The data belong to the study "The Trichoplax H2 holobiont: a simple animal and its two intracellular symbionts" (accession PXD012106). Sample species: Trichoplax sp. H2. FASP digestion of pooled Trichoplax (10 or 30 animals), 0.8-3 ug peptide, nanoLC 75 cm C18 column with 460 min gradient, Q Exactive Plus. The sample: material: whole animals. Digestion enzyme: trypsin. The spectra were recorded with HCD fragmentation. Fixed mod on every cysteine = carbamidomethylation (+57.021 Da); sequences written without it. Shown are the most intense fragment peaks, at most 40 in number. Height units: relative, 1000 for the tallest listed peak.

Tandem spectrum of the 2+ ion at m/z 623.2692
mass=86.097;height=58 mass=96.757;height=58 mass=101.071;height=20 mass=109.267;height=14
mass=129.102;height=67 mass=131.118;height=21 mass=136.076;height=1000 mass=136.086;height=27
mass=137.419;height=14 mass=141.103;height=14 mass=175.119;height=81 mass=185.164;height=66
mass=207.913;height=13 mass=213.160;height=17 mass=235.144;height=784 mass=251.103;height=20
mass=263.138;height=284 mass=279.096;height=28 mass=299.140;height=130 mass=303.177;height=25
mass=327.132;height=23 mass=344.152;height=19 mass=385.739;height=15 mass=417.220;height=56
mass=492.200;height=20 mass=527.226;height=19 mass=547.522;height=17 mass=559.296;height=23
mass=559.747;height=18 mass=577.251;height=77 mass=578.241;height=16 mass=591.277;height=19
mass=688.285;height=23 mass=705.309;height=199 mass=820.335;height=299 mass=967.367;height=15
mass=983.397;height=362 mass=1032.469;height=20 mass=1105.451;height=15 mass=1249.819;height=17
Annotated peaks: [(175.119, "y1 +R"), (303.177, "y2 +Q"), (417.220, "y3 +N"), (577.251, "y4 +C"), (705.309, "y5 +Q"), (820.335, "y6 +D"), (983.397, "y7 +Y"), (492.200, "y7(2+)"), (263.138, "b2 +VY"), (688.285, "y5-17"), (235.144, "a2"), (251.103, "internal YD-28"), (279.096, "internal YD"), (299.140, "internal YY-28"), (327.132, "internal YY"), (101.071, "Imm-Q"), (136.076, "Imm-Y")]
Best candidate: VYYDQCNQR, probability 99%
Molecular formula: C52H76N16O18S | Calculated mass: 1244.5244 Da | Mass error: -0.5 ppm | Bond coverage: 7 of 8 | Source protein: Expressed protein (TRIADDRAFT_63614, B3RN48) | Position in protein: 50-58